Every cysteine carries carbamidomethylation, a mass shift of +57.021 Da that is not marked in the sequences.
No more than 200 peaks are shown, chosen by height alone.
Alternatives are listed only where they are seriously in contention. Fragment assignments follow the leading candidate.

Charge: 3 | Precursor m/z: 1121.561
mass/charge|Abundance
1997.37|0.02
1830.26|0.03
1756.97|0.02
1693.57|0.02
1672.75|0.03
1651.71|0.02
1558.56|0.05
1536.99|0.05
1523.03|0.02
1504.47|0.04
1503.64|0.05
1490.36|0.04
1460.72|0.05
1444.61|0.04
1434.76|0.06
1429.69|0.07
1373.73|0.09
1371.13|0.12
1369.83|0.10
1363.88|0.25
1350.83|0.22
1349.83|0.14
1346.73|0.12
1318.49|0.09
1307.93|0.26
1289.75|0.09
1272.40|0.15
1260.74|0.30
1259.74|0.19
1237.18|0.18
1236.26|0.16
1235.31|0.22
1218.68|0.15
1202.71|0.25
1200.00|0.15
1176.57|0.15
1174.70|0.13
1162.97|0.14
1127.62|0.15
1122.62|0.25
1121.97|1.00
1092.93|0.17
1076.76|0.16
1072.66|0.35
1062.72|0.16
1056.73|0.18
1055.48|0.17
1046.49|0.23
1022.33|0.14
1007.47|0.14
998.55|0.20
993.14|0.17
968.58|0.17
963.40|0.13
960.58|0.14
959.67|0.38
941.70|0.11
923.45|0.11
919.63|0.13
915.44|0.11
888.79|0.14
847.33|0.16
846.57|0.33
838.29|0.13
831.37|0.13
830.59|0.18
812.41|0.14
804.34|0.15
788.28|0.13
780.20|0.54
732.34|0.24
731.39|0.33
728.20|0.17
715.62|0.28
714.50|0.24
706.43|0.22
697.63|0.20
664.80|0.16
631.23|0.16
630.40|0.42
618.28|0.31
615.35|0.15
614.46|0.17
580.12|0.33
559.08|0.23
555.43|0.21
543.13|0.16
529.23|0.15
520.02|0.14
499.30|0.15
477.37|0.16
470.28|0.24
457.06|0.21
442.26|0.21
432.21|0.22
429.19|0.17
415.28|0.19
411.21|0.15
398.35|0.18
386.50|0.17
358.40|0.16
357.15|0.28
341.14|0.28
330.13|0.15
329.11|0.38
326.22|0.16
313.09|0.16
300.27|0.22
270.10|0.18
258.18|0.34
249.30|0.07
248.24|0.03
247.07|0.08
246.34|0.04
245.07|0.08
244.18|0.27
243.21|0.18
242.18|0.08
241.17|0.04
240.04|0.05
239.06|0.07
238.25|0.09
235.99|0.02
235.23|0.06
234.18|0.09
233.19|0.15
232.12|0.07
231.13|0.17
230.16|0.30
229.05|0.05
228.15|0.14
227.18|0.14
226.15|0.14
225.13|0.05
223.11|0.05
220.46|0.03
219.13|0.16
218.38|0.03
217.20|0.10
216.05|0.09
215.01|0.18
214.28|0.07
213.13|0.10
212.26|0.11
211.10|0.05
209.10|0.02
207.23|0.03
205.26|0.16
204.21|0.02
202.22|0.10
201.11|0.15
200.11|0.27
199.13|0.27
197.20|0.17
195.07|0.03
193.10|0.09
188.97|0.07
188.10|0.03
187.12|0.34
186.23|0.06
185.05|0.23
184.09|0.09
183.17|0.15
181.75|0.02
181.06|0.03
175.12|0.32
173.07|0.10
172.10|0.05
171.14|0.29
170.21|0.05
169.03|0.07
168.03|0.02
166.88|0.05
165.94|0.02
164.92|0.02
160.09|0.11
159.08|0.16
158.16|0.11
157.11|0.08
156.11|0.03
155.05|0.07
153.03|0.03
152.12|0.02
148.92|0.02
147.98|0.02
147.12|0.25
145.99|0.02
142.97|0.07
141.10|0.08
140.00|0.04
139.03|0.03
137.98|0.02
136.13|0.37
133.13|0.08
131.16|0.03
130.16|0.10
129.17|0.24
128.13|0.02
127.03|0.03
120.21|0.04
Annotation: 175.12 is y1 | 432.21 is y4 | 618.28 is y6 | 731.39 is y7 | 830.59 is y8 | 1072.66 is y10 | 1434.76 is y14 | 846.57 is y16²⁺ | 199.13 is b2 | 270.10 is b3 | 341.14 is b4 | 470.28 is b5 | 968.58 is b9 | 1055.48 is b10 | 1259.74 is b12 | 630.40 is b12²⁺ | 1429.69 is b14 | 715.62 is b14²⁺ | 1202.71 is b23²⁺ | 157.11 is y1-H2O | 812.41 is y8-H2O | 1218.68 is y11-NH3 | 1346.73 is y13-NH3 | 181.06 is b2-H2O | 171.14 is a2 | 242.18 is a3 | 120.21 is imm. F | 136.13 is imm. Y
Candidate: TPAAENRVESFGLGELPCAGAYLEVLGEGTVR (99%)
Modifications: only the fixed ones; Chemical formula: C146H232N40O49S; Calculated monoisotopic mass: 3361.6613 Da; Bond coverage: 17 of 31; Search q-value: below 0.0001; Source protein: Mosc domain protein (MSMEG_0146, A0QNS4); Taxon: Mycolicibacterium smegmatis; Residues the ladder does not order: T1-P2, N6-E9, F11-G12, L13-G14, E15-L16, P17-C18, A19-Y22, G27-E28, G29-V31

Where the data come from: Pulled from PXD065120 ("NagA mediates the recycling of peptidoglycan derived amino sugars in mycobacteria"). Species of origin: Mycolicibacterium smegmatis. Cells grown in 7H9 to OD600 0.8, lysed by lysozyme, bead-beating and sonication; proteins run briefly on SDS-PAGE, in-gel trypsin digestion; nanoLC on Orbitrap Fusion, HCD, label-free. Conditions of this sample: material: whole cells; medium: Middlebrook 7H9; time: mid-exponential phase (OD600 0.8); genotype: wild type. The digest was prepared with trypsin. The instrument in this experiment was Orbitrap Fusion. Fragment m/z values are accurate only to about 0.5.